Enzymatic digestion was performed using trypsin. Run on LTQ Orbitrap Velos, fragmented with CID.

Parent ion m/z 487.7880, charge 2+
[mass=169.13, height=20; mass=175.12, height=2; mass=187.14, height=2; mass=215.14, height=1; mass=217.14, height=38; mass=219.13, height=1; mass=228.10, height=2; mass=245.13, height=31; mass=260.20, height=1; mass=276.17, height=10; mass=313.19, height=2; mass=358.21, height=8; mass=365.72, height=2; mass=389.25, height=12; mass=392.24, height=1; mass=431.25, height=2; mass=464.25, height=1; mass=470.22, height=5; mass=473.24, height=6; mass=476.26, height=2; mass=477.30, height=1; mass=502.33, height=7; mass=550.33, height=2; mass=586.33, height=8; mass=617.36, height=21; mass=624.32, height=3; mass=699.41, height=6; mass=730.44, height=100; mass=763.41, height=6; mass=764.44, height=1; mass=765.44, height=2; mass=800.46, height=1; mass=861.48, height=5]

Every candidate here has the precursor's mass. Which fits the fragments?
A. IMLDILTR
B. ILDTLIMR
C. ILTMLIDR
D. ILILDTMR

The answer is A. Number of matched b and y ions: 15 for A, 4 for B, 4 for C and 4 for D.

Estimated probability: 99%
What each peak is: y(1) (175.12), y(2) (276.17), y(3) (389.25), y(4) (502.33), y(5) (617.36), y(6) (730.44), y(6)^2 (365.72), y(7) (861.48), y(7)^2 (431.25), b(2) (245.13), b(3) (358.21), b(4) (473.24), b(5) (586.33), b(6) (699.41), b(7) (800.46), a(2) (217.14), internal LT-CO (187.14), internal LT (215.14)